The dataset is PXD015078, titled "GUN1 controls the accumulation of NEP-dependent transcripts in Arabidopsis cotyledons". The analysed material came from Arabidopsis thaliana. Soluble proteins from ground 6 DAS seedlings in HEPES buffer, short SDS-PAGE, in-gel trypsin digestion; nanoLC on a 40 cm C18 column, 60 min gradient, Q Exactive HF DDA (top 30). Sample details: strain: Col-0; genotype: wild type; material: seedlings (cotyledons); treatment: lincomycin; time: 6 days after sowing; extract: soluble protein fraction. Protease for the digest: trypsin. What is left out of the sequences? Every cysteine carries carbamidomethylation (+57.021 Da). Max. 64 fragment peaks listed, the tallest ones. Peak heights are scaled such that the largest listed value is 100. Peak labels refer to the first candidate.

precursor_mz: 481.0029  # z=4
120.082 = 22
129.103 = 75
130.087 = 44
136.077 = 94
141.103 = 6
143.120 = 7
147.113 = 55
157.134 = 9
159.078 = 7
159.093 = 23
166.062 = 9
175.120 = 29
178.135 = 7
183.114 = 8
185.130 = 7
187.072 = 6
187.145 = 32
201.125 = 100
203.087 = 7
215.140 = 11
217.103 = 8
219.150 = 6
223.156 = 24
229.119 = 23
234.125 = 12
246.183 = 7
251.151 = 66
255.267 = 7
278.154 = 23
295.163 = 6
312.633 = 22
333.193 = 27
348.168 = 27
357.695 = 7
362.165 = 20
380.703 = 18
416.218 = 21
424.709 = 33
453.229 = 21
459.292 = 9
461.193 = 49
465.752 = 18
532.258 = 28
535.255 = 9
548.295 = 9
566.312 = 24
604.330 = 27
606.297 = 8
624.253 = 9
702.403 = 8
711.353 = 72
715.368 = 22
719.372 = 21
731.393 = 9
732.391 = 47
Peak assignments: 129.103 y1-H2O, 130.087 y1-NH3, 147.113 y1, 223.156 a2, 246.183 y2, 251.151 b2, 380.703 b7++, 416.218 b8++, 453.229 b4, 459.292 y4, 465.752 b9++, 548.295 b5-H2O, 566.312 b5
Putative peptide: HLMALHGAVCEDKVNVK (high, 99%)
PTMs: only the fixed ones; Formula: C82H137N25O24S2; Theoretical neutral mass: 1919.9710 Da; Precursor error: +6.0 ppm; Bond coverage: 9 of 16; Neutral mass: 1919.982 Da